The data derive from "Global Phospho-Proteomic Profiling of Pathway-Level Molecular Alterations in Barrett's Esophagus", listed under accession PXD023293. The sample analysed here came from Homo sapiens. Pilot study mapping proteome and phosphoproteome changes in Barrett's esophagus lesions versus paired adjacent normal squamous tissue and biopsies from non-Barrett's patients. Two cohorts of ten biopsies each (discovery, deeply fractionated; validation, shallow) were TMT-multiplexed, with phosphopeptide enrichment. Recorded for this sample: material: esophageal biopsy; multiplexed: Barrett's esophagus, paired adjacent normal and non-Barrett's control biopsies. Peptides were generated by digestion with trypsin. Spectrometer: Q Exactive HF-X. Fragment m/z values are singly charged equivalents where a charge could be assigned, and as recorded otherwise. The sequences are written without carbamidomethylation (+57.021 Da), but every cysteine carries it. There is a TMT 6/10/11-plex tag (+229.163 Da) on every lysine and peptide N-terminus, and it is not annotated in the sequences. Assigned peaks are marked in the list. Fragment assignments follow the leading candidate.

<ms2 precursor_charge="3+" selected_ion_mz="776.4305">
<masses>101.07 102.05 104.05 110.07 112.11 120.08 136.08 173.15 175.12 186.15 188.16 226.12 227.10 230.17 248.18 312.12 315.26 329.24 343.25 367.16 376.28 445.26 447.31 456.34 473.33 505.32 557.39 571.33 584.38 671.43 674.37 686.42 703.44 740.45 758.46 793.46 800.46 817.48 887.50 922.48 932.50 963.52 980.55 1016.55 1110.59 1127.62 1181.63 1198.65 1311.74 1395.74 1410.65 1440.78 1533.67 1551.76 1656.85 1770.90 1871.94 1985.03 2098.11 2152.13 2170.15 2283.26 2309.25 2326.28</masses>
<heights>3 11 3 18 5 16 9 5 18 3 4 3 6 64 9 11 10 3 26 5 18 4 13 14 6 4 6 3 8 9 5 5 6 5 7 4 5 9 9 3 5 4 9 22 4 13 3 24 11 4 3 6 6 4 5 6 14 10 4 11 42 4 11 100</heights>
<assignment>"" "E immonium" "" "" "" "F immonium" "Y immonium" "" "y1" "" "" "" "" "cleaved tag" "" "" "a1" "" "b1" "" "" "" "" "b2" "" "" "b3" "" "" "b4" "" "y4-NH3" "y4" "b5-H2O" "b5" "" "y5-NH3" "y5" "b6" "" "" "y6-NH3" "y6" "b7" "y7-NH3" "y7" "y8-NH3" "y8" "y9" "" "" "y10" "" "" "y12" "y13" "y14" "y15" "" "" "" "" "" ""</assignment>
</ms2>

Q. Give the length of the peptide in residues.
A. Its length is 16 residues.

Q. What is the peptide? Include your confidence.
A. LITNSEEIAFYNGNKR
Certainty: high, 99%

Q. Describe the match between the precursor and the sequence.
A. Theory gives m/z 776.4302; the error is then +0.4 ppm.

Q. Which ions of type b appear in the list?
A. b1, b2, b3, b4, b5, b6 and b7.

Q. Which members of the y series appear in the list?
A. y1, y4, y5, y6, y7, y8, y9, y10, y12, y13, y14 and y15.